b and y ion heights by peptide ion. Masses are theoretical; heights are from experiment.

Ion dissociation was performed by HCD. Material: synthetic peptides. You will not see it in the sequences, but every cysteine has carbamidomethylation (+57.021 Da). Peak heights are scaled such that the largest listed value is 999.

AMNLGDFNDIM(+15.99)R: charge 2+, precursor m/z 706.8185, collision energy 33
	ion 175.119: 150 <y1>
	ion 203.085: 569 <b2>
	ion 317.128: 999 <b3>
	ion 322.154: 118 <y2>
	ion 430.212: 75 <b4>
	ion 435.238: 161 <y3>
	ion 487.233: 11 <b5>
	ion 548.758: 32 <y9^2+>
	ion 550.265: 118 <y4>
	ion 664.308: 204 <y5>
	ion 811.377: 333 <y6>
	ion 926.404: 215 <y7>
	ion 983.425: 988 <y8>
	ion 1096.509: 193 <y9>
	ion 1210.552: 118 <y10>

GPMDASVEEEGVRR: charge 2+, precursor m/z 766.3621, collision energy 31
	ion 155.081: 90 <b2>
	ion 175.119: 180 <y1>
	ion 286.122: 20 <b3>
	ion 401.149: 100 <b4>
	ion 472.186: 40 <b5>
	ion 487.310: 100 <y4>
	ion 530.773: 50 <y9^2+>
	ion 566.291: 999 <y10^2+>
	ion 616.353: 70 <y5>
	ion 623.805: 90 <y11^2+>
	ion 658.286: 20 <b7>
	ion 689.325: 40 <y12^2+>
	ion 737.851: 50 <y13^2+>
	ion 745.395: 100 <y6>
	ion 874.438: 40 <y7>
	ion 916.372: 20 <b9>
	ion 1045.414: 20 <b10>
	ion 1060.538: 50 <y9>
	ion 1131.575: 20 <y10>
	ion 1246.602: 30 <y11>
	ion 1357.605: 80 <b13>

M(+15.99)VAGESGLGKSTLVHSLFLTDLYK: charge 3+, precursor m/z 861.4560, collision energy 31
	ion 147.113: 470 <y1>
	ion 247.111: 999 <b2>
	ion 310.176: 509 <y2>
	ion 318.148: 823 <b3>
	ion 375.170: 59 <b4>
	ion 423.260: 313 <y3>
	ion 504.212: 78 <b5>
	ion 538.287: 137 <y4>
	ion 618.835: 215 <y10^2+>
	ion 639.335: 255 <y5>
	ion 742.382: 59 <b15^2+>
	ion 752.419: 137 <y6>
	ion 899.487: 294 <y7>
	ion 911.509: 118 <y16^2+>
	ion 968.051: 118 <y17^2+>
	ion 972.517: 59 <b19^2+>
	ion 1012.571: 215 <y8>
	ion 1033.498: 39 <b11>
	ion 1040.078: 118 <y19^2+>
	ion 1099.603: 470 <y9>
	ion 1133.110: 196 <y21^2+>
	ion 1168.628: 235 <y22^2+>
	ion 1218.628: 157 <b23^2+>
	ion 1236.662: 333 <y10>
	ion 1335.731: 118 <y11>
	ion 1636.895: 98 <y14>

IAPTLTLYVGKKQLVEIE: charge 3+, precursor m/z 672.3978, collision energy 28
	ion 148.060: 190 <y1>
	ion 185.128: 365 <b2>
	ion 261.145: 190 <y2>
	ion 390.187: 32 <y3>
	ion 602.340: 48 <y5>
	ion 653.374: 32 <y11^2+>
	ion 709.916: 32 <y12^2+>
	ion 760.440: 143 <y13^2+>
	ion 816.982: 222 <y14^2+>
	ion 858.493: 48 <y7>
	ion 867.506: 206 <y15^2+>
	ion 878.024: 32 <b16^2+>
	ion 916.032: 999 <y16^2+>
	ion 951.551: 127 <y17^2+>
	ion 1043.609: 63 <y9>
	ion 1142.678: 32 <y10>
	ion 1305.741: 32 <y11>

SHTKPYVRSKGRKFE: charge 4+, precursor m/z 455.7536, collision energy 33
	ion 148.060: 70 <y1>
	ion 152.085: 40 <b4^3+>
	ion 225.098: 629 <b2>
	ion 227.624: 10 <b4^2+>
	ion 295.129: 20 <y2>
	ion 326.146: 60 <b3>
	ion 454.241: 10 <b4>
	ion 456.258: 879 <y11^3+>
	ion 498.956: 90 <y12^3+>
	ion 504.291: 20 <y8^2+>
	ion 509.295: 30 <b13^3+>
	ion 532.639: 120 <y13^3+>
	ion 553.825: 80 <y9^2+>
	ion 558.318: 70 <b14^3+>
	ion 578.325: 40 <y14^3+>
	ion 635.357: 100 <y10^2+>
	ion 636.346: 30 <y5>
	ion 683.883: 999 <y11^2+>
	ion 747.931: 20 <y12^2+>

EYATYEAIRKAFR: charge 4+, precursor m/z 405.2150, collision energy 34
	ion 175.119: 288 <y1>
	ion 293.113: 62 <b2>
	ion 322.187: 41 <y2>
	ion 339.214: 41 <y5^2+>
	ion 364.150: 31 <b3>
	ion 385.221: 31 <y9^3+>
	ion 393.224: 51 <y3>
	ion 395.756: 113 <y6^2+>
	ion 418.903: 10 <y10^3+>
	ion 431.275: 721 <y7^2+>
	ion 465.198: 21 <b4>
	ion 495.796: 999 <y8^2+>
	ion 521.319: 93 <y4>
	ion 577.327: 814 <y9^2+>
	ion 627.851: 288 <y10^2+>
	ion 663.370: 31 <y11^2+>

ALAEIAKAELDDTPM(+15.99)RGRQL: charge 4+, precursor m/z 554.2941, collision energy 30
	ion 132.102: 80 <y1>
	ion 185.128: 290 <b2>
	ion 256.166: 60 <b3>
	ion 385.208: 60 <b4>
	ion 437.240: 10 <y7^2+>
	ion 487.764: 260 <y8^2+>
	ion 545.277: 140 <y9^2+>
	ion 549.282: 70 <y14^3+>
	ion 569.329: 10 <b6>
	ion 572.961: 110 <y15^3+>
	ion 602.791: 70 <y10^2+>
	ion 610.656: 210 <y16^3+>
	ion 653.670: 200 <y17^3+>
	ion 659.333: 80 <y11^2+>
	ion 671.348: 30 <b13^2+>
	ion 677.349: 999 <y18^3+>
	ion 715.044: 60 <y19^3+>
	ion 723.854: 60 <y12^2+>
	ion 759.372: 240 <y13^2+>
	ion 823.420: 90 <y14^2+>
	ion 858.939: 110 <y15^2+>
	ion 915.481: 30 <y16^2+>
	ion 1089.547: 20 <y9>

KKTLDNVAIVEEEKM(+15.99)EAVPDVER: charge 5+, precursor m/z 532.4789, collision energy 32
	ion 129.102: 200 <b2^2+>
	ion 175.119: 180 <y1>
	ion 257.197: 10 <b2>
	ion 304.162: 50 <y2>
	ion 308.158: 919 <y5^2+>
	ion 400.237: 80 <b7^2+>
	ion 403.230: 300 <y3>
	ion 435.756: 200 <b8^2+>
	ion 471.329: 10 <b4>
	ion 492.298: 240 <b9^2+>
	ion 518.257: 360 <y4>
	ion 533.298: 210 <b14^3+>
	ion 541.832: 100 <b10^2+>
	ion 582.310: 30 <b15^3+>
	ion 586.356: 30 <b5>
	ion 606.353: 60 <b11^2+>
	ion 615.310: 999 <y5>
	ion 625.324: 20 <b16^3+>
	ion 670.875: 20 <b12^2+>
	ion 700.399: 30 <b6>
	ion 714.378: 20 <y6>
	ion 735.396: 30 <b13^2+>
	ion 799.467: 110 <b7>
	ion 870.504: 110 <b8>
	ion 872.961: 40 <b15^2+>
	ion 937.482: 90 <b16^2+>
	ion 973.001: 50 <b17^2+>
	ion 983.588: 70 <b9>
	ion 1082.657: 10 <b10>

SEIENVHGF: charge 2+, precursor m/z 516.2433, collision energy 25
	ion 166.086: 100 <y1>
	ion 217.082: 869 <b2>
	ion 223.108: 30 <y2>
	ion 330.166: 120 <b3>
	ion 360.167: 200 <y3>
	ion 408.206: 290 <y7^2+>
	ion 459.235: 70 <y4>
	ion 472.727: 20 <y8^2+>
	ion 573.278: 270 <y5>
	ion 672.320: 10 <b6>
	ion 702.321: 649 <y6>
	ion 815.405: 999 <y7>
	ion 944.447: 20 <y8>

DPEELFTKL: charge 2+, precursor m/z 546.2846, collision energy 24
	ion 132.102: 420 <y1>
	ion 213.087: 470 <b2>
	ion 260.197: 529 <y2>
	ion 311.202: 20 <y5^2+>
	ion 342.130: 500 <b3>
	ion 361.245: 460 <y3>
	ion 440.245: 80 <y7^2+>
	ion 471.172: 669 <b4>
	ion 480.737: 789 <b8^2+>
	ion 488.771: 999 <y8^2+>
	ion 508.313: 829 <y4>
	ion 584.256: 619 <b5>
	ion 621.397: 599 <y5>
	ion 731.325: 360 <b6>
	ion 750.440: 500 <y6>
	ion 832.372: 569 <b7>
	ion 879.482: 440 <y7>
	ion 960.467: 210 <b8>
	ion 976.535: 10 <y8>

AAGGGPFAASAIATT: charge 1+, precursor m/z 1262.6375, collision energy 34
	ion 143.081: 20 <b2>
	ion 221.113: 20 <y2>
	ion 257.124: 50 <b4>
	ion 314.146: 250 <b5>
	ion 411.199: 190 <b6>
	ion 558.267: 999 <b7>
	ion 629.304: 839 <b8>
	ion 700.341: 320 <b9>
	ion 787.373: 210 <b10>
	ion 858.410: 150 <b11>
	ion 971.495: 50 <b12>
	ion 1042.532: 10 <b13>

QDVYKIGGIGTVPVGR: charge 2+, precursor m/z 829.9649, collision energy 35
	ion 175.119: 100 <y1>
	ion 232.140: 50 <y2>
	ion 244.093: 450 <b2>
	ion 331.209: 20 <y3>
	ion 343.161: 579 <b3>
	ion 428.262: 360 <y4>
	ion 506.225: 70 <b4>
	ion 527.330: 60 <y5>
	ion 577.356: 100 <y12^2+>
	ion 628.378: 40 <y6>
	ion 634.320: 20 <b5>
	ion 658.888: 30 <y13^2+>
	ion 685.399: 220 <y7>
	ion 747.404: 50 <b6>
	ion 798.483: 60 <y8>
	ion 804.425: 20 <b7>
	ion 855.505: 160 <y9>
	ion 912.526: 999 <y10>
	ion 1025.610: 599 <y11>
	ion 1153.705: 220 <y12>
	ion 1316.769: 140 <y13>
	ion 1415.837: 20 <y14>

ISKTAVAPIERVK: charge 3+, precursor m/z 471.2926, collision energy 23
	ion 201.123: 53 <b2>
	ion 336.208: 105 <b7^2+>
	ion 371.235: 999 <y6^2+>
	ion 384.734: 53 <b8^2+>
	ion 406.753: 210 <y7^2+>
	ion 531.325: 105 <y4>
	ion 542.330: 158 <y10^2+>
	ion 600.372: 53 <b6>
	ion 606.377: 158 <y11^2+>
	ion 644.409: 53 <y5>
	ion 649.893: 263 <y12^2+>
	ion 671.409: 158 <b7>
	ion 741.462: 210 <y6>